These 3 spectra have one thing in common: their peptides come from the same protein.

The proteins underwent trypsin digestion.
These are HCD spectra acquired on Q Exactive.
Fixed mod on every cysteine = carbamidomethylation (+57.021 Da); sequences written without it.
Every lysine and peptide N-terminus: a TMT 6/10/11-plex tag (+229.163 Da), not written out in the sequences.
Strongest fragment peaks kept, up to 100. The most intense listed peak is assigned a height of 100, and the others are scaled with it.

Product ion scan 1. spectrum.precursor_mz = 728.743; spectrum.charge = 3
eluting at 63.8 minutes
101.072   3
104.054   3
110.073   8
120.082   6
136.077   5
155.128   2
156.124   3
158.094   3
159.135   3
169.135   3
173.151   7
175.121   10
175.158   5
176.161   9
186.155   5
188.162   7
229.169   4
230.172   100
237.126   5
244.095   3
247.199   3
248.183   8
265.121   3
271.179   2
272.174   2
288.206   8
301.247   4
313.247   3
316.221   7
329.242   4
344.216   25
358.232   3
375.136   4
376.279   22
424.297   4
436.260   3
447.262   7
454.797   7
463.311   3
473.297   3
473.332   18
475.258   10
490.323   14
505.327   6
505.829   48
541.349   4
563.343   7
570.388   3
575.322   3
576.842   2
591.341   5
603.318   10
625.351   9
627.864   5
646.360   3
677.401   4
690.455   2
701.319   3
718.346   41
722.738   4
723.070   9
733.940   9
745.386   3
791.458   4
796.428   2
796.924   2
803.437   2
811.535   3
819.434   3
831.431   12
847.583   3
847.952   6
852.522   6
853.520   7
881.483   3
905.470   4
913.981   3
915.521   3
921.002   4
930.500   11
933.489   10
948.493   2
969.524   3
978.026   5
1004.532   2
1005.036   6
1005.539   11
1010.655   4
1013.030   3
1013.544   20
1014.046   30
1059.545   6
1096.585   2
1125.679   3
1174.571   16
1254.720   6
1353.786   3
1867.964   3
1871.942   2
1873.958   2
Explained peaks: 376.279 y_1 +K, 490.323 y_2 +N, 847.583 y_3 +K, 424.297 y_3++, 1010.655 y_4 +Y, 505.829 y_4++, 1125.679 y_5 +D, 563.343 y_5++, 1254.720 y_6 +E, 627.864 y_6++, 1353.786 y_7 +V, 677.401 y_7++, 733.940 y_8++ +L, 791.458 y_9++ +D, 921.002 y_11++ +MQ, 344.216 b_1 +N, 475.258 b_2 +M, 603.318 b_3 +Q, 718.346 b_4 +D, 831.431 b_5 +L, 930.500 b_6 +V, 1059.545 b_7 +E, 1174.571 b_8 +D, 847.952 b_10++ +YK, 473.297 y_2-NH3, 701.319 b_4-NH3, 316.221 a_1, 447.262 a_2, 575.322 a_3, 803.437 a_5, 722.738 precursor-H2O+++, 723.070 precursor-NH3+++, 244.095 int. QD, 375.136 int. MQD, 101.072 imm Q, 104.054 imm M, 136.077 imm Y, 230.172 intact tag
Interpretation: NMQDLVEDYKNK (confident)

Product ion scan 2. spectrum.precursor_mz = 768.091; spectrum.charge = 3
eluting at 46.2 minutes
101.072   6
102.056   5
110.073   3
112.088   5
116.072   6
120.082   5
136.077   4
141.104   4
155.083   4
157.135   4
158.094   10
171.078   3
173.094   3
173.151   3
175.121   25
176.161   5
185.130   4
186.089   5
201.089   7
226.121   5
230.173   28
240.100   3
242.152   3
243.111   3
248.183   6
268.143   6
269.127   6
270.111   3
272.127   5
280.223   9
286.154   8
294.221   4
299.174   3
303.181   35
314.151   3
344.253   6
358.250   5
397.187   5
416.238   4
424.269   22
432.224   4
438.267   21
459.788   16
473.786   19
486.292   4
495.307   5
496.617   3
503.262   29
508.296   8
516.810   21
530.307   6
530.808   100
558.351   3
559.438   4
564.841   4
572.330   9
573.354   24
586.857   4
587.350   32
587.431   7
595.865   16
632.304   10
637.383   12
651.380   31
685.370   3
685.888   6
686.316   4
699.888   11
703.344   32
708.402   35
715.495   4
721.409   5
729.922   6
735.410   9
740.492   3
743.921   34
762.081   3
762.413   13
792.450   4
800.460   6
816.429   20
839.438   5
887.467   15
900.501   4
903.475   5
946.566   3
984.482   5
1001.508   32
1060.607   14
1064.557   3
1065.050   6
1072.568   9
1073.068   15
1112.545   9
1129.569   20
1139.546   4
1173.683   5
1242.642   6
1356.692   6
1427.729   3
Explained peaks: 175.121 y_1 +R, 303.181 y_2 +Q, 432.224 y_3 +E, 503.262 y_4 +A, 632.304 y_5 +E, 703.344 y_6 +A, 816.429 y_7 +I, 887.467 y_8 +A, 1001.508 y_9 +N, 1129.569 y_10 +Q, 1356.692 y_12 +NL, 1427.729 y_13 +A, 587.431 b_1 +K, 294.221 b_1++, 715.495 b_2 +Q, 358.250 b_2++, 438.267 b_3++ +C, 946.566 b_4 +A, 473.786 b_4++, 1060.607 b_5 +N, 530.808 b_5++, 1173.683 b_6 +L, 587.350 b_6++, 651.380 b_7++ +Q, 708.402 b_8++ +N, 743.921 b_9++ +A, 800.460 b_10++ +I, 900.501 b_12++ +AE, 158.094 y_1-NH3, 286.154 y_2-NH3, 686.316 y_6-NH3, 984.482 y_9-NH3, 1112.545 y_10-NH3, 699.888 b_8-NH3++, 735.410 b_9-NH3++, 559.438 a_1, 762.081 precursor-H2O+++, 762.413 precursor-NH3+++, 157.135 int. AI-CO, 173.094 int. AE-CO, 185.130 int. AI, 186.089 int. AN, 201.089 int. AE, 242.152 int. LQ, 243.111 int. QN, 272.127 int. AEA, 299.174 int. ANL, 314.151 int. QNA, 101.072 imm Q, 102.056 imm E, 112.088 imm R-NH3, 230.173 intact tag
Interpretation: KQCANLQNAIAEAEQR (confident)

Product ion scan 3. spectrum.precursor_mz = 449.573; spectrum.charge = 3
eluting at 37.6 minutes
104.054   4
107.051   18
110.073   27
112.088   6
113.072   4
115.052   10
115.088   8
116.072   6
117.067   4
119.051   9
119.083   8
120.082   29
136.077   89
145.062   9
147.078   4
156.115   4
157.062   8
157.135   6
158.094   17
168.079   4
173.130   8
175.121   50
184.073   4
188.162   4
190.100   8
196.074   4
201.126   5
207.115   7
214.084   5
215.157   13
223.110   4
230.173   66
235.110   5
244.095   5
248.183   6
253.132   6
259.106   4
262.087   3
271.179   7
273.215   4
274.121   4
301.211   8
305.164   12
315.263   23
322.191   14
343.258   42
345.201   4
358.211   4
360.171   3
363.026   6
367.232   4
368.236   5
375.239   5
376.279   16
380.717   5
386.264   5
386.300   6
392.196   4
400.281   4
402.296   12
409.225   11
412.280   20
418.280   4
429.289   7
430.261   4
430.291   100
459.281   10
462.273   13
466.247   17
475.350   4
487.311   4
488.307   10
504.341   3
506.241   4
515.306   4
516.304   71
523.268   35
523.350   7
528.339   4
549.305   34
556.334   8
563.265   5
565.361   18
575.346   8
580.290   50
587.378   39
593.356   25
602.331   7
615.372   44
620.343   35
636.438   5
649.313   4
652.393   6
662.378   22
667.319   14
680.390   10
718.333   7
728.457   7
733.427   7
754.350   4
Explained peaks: 175.121 y_1 +R, 322.191 y_2 +F, 409.225 y_3 +S, 466.247 y_4 +G, 523.268 y_5 +G, 580.290 y_6 +G, 667.319 y_7 +S, 754.350 y_8 +S, 343.258 b_1 +I, 430.291 b_2 +S, 593.356 b_3 +Y, 680.390 b_4 +S, 158.094 y_1-NH3, 305.164 y_2-NH3, 392.196 y_3-NH3, 506.241 y_5-NH3, 253.132 y_5-H2O++, 563.265 y_6-NH3, 649.313 y_7-H2O, 412.280 b_2-H2O, 575.346 b_3-H2O, 662.378 b_4-H2O, 315.263 a_1, 402.296 a_2, 565.361 a_3, 652.393 a_4, 115.052 int. GG, 117.067 int. SG-CO, 145.062 int. SG, 207.115 int. SF-CO, 235.110 int. SF, 259.106 int. SGGG, 112.088 imm R-NH3, 120.082 imm F, 136.077 imm Y, 230.173 intact tag
Interpretation: ISYSSGGGSFR (confident)
Probable second peptide in the scan: ATGGVLASSSLR (3+), giving 375.239 y_3, 459.281 b_3, 462.273 y_4, 516.304 b_4, 549.305 y_5, 615.372 b_5, 620.343 y_6, 728.457 b_6, 733.427 y_7

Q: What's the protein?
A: Keratin, type II cytoskeletal 5 (Krt5, Q922U2, Mus musculus).

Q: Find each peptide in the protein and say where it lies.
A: ISYSSGGGSFR (71-81), NMQDLVEDYKNK (240-251), KQCANLQNAIAEAEQR (399-414).

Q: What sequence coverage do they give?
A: They cover 39 of 580 residues (7%).